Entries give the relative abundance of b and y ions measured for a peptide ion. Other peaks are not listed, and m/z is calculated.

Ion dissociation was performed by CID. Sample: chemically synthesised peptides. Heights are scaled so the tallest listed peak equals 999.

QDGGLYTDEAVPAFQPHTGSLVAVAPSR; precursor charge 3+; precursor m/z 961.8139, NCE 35
<pre>
mz:359.204 | int:20 | ann:y3
mz:430.241 | int:40 | ann:y4
mz:471.220 | int:10 | ann:b5
mz:529.309 | int:10 | ann:y5
mz:597.833 | int:30 | ann:y12++
mz:600.346 | int:30 | ann:y6
mz:634.283 | int:10 | ann:b6
mz:646.359 | int:60 | ann:y13++
mz:699.415 | int:20 | ann:y7
mz:710.389 | int:30 | ann:y14++
mz:783.923 | int:30 | ann:y15++
mz:812.499 | int:10 | ann:y8
mz:850.358 | int:10 | ann:b8
mz:867.968 | int:999 | ann:y17++
mz:899.531 | int:10 | ann:y9
mz:917.502 | int:130 | ann:y18++
mz:953.021 | int:70 | ann:y19++
mz:956.552 | int:20 | ann:y10
mz:979.400 | int:10 | ann:b9
mz:1017.542 | int:70 | ann:y20++
mz:1050.438 | int:20 | ann:b10
mz:1057.600 | int:20 | ann:y11
mz:1075.055 | int:100 | ann:y21++
mz:1125.579 | int:200 | ann:y22++
mz:1149.506 | int:110 | ann:b11
mz:1194.659 | int:10 | ann:y12
mz:1207.111 | int:180 | ann:y23++
mz:1227.600 | int:30 | ann:b24++
mz:1263.119 | int:10 | ann:b25++
mz:1291.712 | int:70 | ann:y13
mz:1320.674 | int:40 | ann:y26++
mz:1464.664 | int:10 | ann:b14
</pre>

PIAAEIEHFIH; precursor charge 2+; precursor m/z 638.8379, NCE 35
<pre>
mz:211.144 | int:130 | ann:b2
mz:269.161 | int:70 | ann:y2
mz:282.181 | int:220 | ann:b3
mz:341.669 | int:20 | ann:y5++
mz:353.218 | int:130 | ann:b4
mz:398.211 | int:60 | ann:y6++
mz:416.229 | int:200 | ann:y3
mz:431.227 | int:60 | ann:b8++
mz:462.732 | int:30 | ann:y7++
mz:482.261 | int:170 | ann:b5
mz:498.251 | int:40 | ann:y8++
mz:504.761 | int:220 | ann:b9++
mz:533.769 | int:929 | ann:y9++
mz:553.288 | int:320 | ann:y4
mz:561.303 | int:70 | ann:b10++
mz:590.311 | int:230 | ann:y10++
mz:595.345 | int:340 | ann:b6
mz:682.331 | int:330 | ann:y5
mz:724.388 | int:180 | ann:b7
mz:795.415 | int:420 | ann:y6
mz:861.446 | int:240 | ann:b8
mz:924.457 | int:350 | ann:y7
mz:995.495 | int:290 | ann:y8
mz:1008.515 | int:160 | ann:b9
mz:1066.532 | int:619 | ann:y9
mz:1121.599 | int:999 | ann:b10
mz:1179.616 | int:10 | ann:y10
</pre>

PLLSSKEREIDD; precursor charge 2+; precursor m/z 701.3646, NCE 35
<pre>
mz:211.144 | int:50 | ann:b2
mz:324.228 | int:60 | ann:b3
mz:411.260 | int:30 | ann:b4
mz:456.269 | int:20 | ann:b8++
mz:496.238 | int:30 | ann:y8++
mz:498.292 | int:20 | ann:b5
mz:520.790 | int:60 | ann:b9++
mz:539.754 | int:60 | ann:y9++
mz:577.332 | int:330 | ann:b10++
mz:596.296 | int:330 | ann:y10++
mz:626.387 | int:120 | ann:b6
mz:634.846 | int:999 | ann:b11++
mz:647.299 | int:70 | ann:y5
mz:652.838 | int:130 | ann:y11++
mz:755.430 | int:30 | ann:b7
mz:776.342 | int:130 | ann:y6
mz:904.437 | int:80 | ann:y7
mz:911.531 | int:30 | ann:b8
mz:991.469 | int:110 | ann:y8
mz:1040.573 | int:40 | ann:b9
mz:1078.501 | int:230 | ann:y9
mz:1191.585 | int:120 | ann:y10
</pre>

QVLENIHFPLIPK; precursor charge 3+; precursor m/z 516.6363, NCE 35
<pre>
mz:244.166 | int:166 | ann:y2
mz:426.261 | int:222 | ann:y7++
mz:482.803 | int:278 | ann:y8++
mz:539.824 | int:611 | ann:y9++
mz:567.386 | int:166 | ann:y5
mz:596.330 | int:166 | ann:b10++
mz:604.345 | int:611 | ann:y10++
mz:660.887 | int:999 | ann:y11++
mz:714.455 | int:166 | ann:y6
</pre>

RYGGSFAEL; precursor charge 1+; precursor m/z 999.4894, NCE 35
<pre>
mz:320.172 | int:30 | ann:b2
mz:377.193 | int:10 | ann:b3
mz:434.215 | int:20 | ann:b4
mz:521.247 | int:40 | ann:b5
mz:623.304 | int:70 | ann:y6
mz:668.315 | int:50 | ann:b6
mz:680.325 | int:10 | ann:y7
mz:739.352 | int:150 | ann:b7
mz:843.388 | int:40 | ann:y8
mz:868.395 | int:999 | ann:b8
</pre>

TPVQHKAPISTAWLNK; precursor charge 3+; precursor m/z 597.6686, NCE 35
<pre>
mz:199.108 | int:50 | ann:b2
mz:261.156 | int:90 | ann:y2
mz:280.663 | int:90 | ann:y4++
mz:282.150 | int:20 | ann:b5++
mz:298.176 | int:90 | ann:b3
mz:346.198 | int:130 | ann:b6++
mz:374.240 | int:70 | ann:y3
mz:381.716 | int:400 | ann:b7++
mz:410.222 | int:30 | ann:y7++
mz:426.235 | int:90 | ann:b4
mz:430.243 | int:150 | ann:b8++
mz:466.764 | int:30 | ann:y8++
mz:486.785 | int:789 | ann:b9++
mz:515.290 | int:899 | ann:y9++
mz:530.301 | int:170 | ann:b10++
mz:550.809 | int:240 | ann:y10++
mz:560.319 | int:260 | ann:y4
mz:563.294 | int:90 | ann:b5
mz:580.825 | int:140 | ann:b11++
mz:614.856 | int:180 | ann:y11++
mz:616.343 | int:230 | ann:b12++
mz:631.356 | int:180 | ann:y5
mz:683.385 | int:450 | ann:y12++
mz:691.389 | int:260 | ann:b6
mz:709.383 | int:230 | ann:b13++
mz:732.404 | int:260 | ann:y6
mz:747.415 | int:270 | ann:y13++
mz:762.426 | int:529 | ann:b7
mz:765.925 | int:370 | ann:b14++
mz:796.949 | int:230 | ann:y14++
mz:819.436 | int:999 | ann:y7
mz:822.946 | int:400 | ann:b15++
mz:845.475 | int:90 | ann:y15++
mz:932.520 | int:170 | ann:y8
mz:972.562 | int:40 | ann:b9
mz:1029.573 | int:350 | ann:y9
mz:1100.610 | int:80 | ann:y10
mz:1228.705 | int:10 | ann:y11
</pre>

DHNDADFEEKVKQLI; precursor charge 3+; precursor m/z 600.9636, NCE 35
<pre>
mz:241.585 | int:20 | ann:b4++
mz:245.186 | int:90 | ann:y2
mz:253.093 | int:290 | ann:b2
mz:277.104 | int:50 | ann:b5++
mz:300.708 | int:10 | ann:y5++
mz:364.755 | int:60 | ann:y6++
mz:367.136 | int:40 | ann:b3
mz:373.245 | int:50 | ann:y3
mz:408.151 | int:30 | ann:b7++
mz:429.276 | int:160 | ann:y7++
mz:472.673 | int:40 | ann:b8++
mz:482.163 | int:70 | ann:b4
mz:493.798 | int:30 | ann:y8++
mz:501.340 | int:190 | ann:y4
mz:537.194 | int:20 | ann:b9++
mz:553.200 | int:140 | ann:b5
mz:567.332 | int:519 | ann:y9++
mz:624.845 | int:30 | ann:y10++
mz:650.776 | int:260 | ann:b11++
mz:660.364 | int:180 | ann:y11++
mz:668.227 | int:500 | ann:b6
mz:714.823 | int:100 | ann:b12++
mz:717.877 | int:140 | ann:y12++
mz:728.503 | int:100 | ann:y6
mz:774.899 | int:999 | ann:y13++
mz:778.852 | int:130 | ann:b13++
mz:815.295 | int:160 | ann:b7
mz:835.394 | int:270 | ann:b14++
mz:843.428 | int:20 | ann:y14++
mz:857.545 | int:100 | ann:y7
mz:944.338 | int:170 | ann:b8
mz:986.588 | int:40 | ann:y8
mz:1073.381 | int:90 | ann:b9
mz:1133.656 | int:10 | ann:y9
mz:1201.476 | int:20 | ann:b10
mz:1300.544 | int:10 | ann:b11
</pre>

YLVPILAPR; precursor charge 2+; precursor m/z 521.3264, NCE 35
<pre>
mz:272.172 | int:20 | ann:y2
mz:277.155 | int:450 | ann:b2
mz:333.719 | int:210 | ann:y6++
mz:343.209 | int:40 | ann:y3
mz:376.223 | int:430 | ann:b3
mz:383.253 | int:190 | ann:y7++
mz:456.293 | int:40 | ann:y4
mz:569.377 | int:10 | ann:y5
mz:666.430 | int:999 | ann:y6
mz:699.444 | int:40 | ann:b6
mz:765.498 | int:140 | ann:y7
mz:770.481 | int:20 | ann:b7
</pre>

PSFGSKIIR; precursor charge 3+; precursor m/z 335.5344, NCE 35
<pre>
mz:175.119 | int:110 | ann:y1
mz:185.092 | int:130 | ann:b2
mz:201.147 | int:150 | ann:y3++
mz:265.195 | int:50 | ann:y4++
mz:288.203 | int:360 | ann:y2
mz:302.658 | int:50 | ann:b6++
mz:308.711 | int:40 | ann:y5++
mz:359.200 | int:50 | ann:b7++
mz:389.182 | int:40 | ann:b4
mz:401.287 | int:460 | ann:y3
mz:410.756 | int:549 | ann:y7++
mz:415.742 | int:20 | ann:b8++
mz:454.272 | int:999 | ann:y8++
mz:476.214 | int:50 | ann:b5
mz:529.382 | int:20 | ann:y4
mz:604.309 | int:80 | ann:b6
mz:673.436 | int:40 | ann:y6
</pre>

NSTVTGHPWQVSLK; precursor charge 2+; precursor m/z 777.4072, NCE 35
<pre>
mz:260.197 | int:10 | ann:y2
mz:303.130 | int:20 | ann:b3
mz:347.229 | int:80 | ann:y3
mz:402.198 | int:10 | ann:b4
mz:446.297 | int:50 | ann:y4
mz:497.777 | int:20 | ann:y8++
mz:503.246 | int:20 | ann:b5
mz:554.762 | int:10 | ann:b10++
mz:560.267 | int:10 | ann:b6
mz:574.356 | int:40 | ann:y5
mz:576.812 | int:110 | ann:y10++
mz:604.296 | int:20 | ann:b11++
mz:626.346 | int:120 | ann:y11++
mz:647.812 | int:30 | ann:b12++
mz:676.870 | int:210 | ann:y12++
mz:697.326 | int:410 | ann:b7
mz:704.354 | int:10 | ann:b13++
mz:720.386 | int:110 | ann:y13++
mz:760.435 | int:150 | ann:y6
mz:794.379 | int:10 | ann:b8
mz:857.488 | int:999 | ann:y7
mz:980.458 | int:50 | ann:b9
mz:994.547 | int:210 | ann:y8
mz:1051.568 | int:390 | ann:y9
mz:1108.517 | int:110 | ann:b10
mz:1152.616 | int:490 | ann:y10
mz:1207.585 | int:220 | ann:b11
mz:1251.684 | int:100 | ann:y11
mz:1294.617 | int:80 | ann:b12
mz:1352.732 | int:30 | ann:y12
mz:1407.702 | int:110 | ann:b13
</pre>